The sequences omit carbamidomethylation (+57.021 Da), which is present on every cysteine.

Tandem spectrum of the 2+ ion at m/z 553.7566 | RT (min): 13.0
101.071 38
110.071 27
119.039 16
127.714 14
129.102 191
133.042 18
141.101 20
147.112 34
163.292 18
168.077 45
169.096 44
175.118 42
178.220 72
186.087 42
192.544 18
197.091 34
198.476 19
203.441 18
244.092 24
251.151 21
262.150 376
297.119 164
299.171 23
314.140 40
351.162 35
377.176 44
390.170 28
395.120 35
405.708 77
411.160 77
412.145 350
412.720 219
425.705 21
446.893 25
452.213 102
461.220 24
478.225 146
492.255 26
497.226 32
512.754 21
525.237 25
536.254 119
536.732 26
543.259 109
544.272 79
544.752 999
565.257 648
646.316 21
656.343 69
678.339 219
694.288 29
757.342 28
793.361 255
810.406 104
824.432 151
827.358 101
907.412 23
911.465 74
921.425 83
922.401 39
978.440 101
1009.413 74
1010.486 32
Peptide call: QGQDLSTDSR (near certain, 99%)
Mods: none
Molecular formula: C42H71N15O20
Calculated monoisotopic mass: 1105.5000 Da
Share of listed intensity explained: 65%
Backbone bonds with an ion: 9 of 9
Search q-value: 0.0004
Order taken from the database: none
Matched peaks:
101.071 38 a1
110.071 27 none
119.039 16 none
127.714 14 none
129.102 191 none
133.042 18 none
141.101 20 none
147.112 34 none
163.292 18 none
168.077 45 b2-H2O
169.096 44 none
175.118 42 y1
178.220 72 none
186.087 42 b2
192.544 18 none
197.091 34 none
198.476 19 none
203.441 18 none
244.092 24 internal QD
251.151 21 none
262.150 376 y2
297.119 164 b3-NH3
299.171 23 none
314.140 40 b3
351.162 35 none
377.176 44 y3
390.170 28 none
395.120 35 none
405.708 77 none
411.160 77 b4-H2O
412.145 350 b4-NH3
412.720 219 none
425.705 21 none
446.893 25 none
452.213 102 y8-H2O(2+)
461.220 24 y8(2+)
478.225 146 y4
492.255 26 none
497.226 32 none
512.754 21 none
525.237 25 b5-NH3
536.254 119 none
536.732 26 none
543.259 109 none
544.272 79 none
544.752 999 prec-H2O(2+)
565.257 648 y5
646.316 21 none
656.343 69 none
678.339 219 y6
694.288 29 none
757.342 28 none
793.361 255 y7
810.406 104 none
824.432 151 none
827.358 101 b8-H2O
907.412 23 none
911.465 74 none
921.425 83 y8
922.401 39 none
978.440 101 y9
1009.413 74 none
1010.486 32 none

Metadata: Sample conditions: run type: standard; material: synthetic tryptic peptide pool. Instrument and fragmentation method: Orbitrap Fusion ETD, HCD. Sample: chemically synthesised peptides.